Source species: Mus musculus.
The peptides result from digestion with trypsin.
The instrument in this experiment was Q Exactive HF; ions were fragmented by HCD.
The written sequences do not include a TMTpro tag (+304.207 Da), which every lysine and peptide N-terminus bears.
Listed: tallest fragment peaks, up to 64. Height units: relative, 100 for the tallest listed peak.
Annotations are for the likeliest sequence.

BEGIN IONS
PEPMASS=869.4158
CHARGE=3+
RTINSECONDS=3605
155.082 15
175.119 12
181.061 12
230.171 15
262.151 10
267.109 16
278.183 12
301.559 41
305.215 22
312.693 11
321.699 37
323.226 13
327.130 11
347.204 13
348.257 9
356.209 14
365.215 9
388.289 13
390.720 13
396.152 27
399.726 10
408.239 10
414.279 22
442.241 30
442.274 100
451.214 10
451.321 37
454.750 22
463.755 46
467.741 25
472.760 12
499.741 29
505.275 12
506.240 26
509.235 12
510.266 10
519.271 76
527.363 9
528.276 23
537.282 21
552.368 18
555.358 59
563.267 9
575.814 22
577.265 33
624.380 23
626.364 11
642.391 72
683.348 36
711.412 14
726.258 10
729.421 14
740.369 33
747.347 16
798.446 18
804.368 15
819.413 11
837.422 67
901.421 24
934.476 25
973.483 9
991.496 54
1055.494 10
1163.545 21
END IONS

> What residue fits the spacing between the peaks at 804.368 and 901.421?
Delta = 97.053; match: proline (P) (residue mass 97.053).

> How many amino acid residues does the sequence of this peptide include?
Number of residues: 22.

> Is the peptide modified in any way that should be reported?
Yes. On the peptide: phosphorylation on S5 and oxidation on M20.

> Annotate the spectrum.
{"int. GP": 155.082, "y1": 175.119, "y2": 262.151, "b2^2": 278.183, "whole tag": 305.215, "b3-H2O^2": 312.693, "b3^2": 321.699, "int. GDGP": 327.130, "b4-H2O^2": 356.209, "b4^2": 365.215, "b5-H3PO4^2": 399.726, "a1": 414.279, "y4-CH4SO": 442.241, "b1": 442.274, "y9^2": 451.214, "b6-H3PO4^2": 463.755, "y10-CH4SO^2": 467.741, "y10^2": 499.741, "y4": 506.240, "a2": 527.363, "b7-H3PO4^2": 528.276, "b2": 555.358, "b7^2": 577.265, "b3-H2O": 624.380, "b3": 642.391, "y7-CH4SO": 683.348, "b4-H2O": 711.412, "b4": 729.421, "y8-CH4SO": 740.369, "y7": 747.347, "b5-H3PO4": 798.446, "y8": 804.368, "y9-CH4SO": 837.422, "y9": 901.421, "y10-CH4SO": 934.476, "y11-CH4SO": 991.496, "y11": 1055.494, "y13-CH4SO": 1163.545}

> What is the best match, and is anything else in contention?
HISSS(ph)QELLGDGPPGPGSPM(ox)SR
Posterior probability: 95%

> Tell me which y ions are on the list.
y1, y2, y4, y7, y8, y9, y10 and y11.

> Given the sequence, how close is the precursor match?
We calculate m/z 869.4129, so the error is +3.4 ppm.

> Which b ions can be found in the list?
b1, b2, b3, b4 and b7.

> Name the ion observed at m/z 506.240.
mz=506.240; ion=y4; description=the last 4 residues (PMSR), charge 1+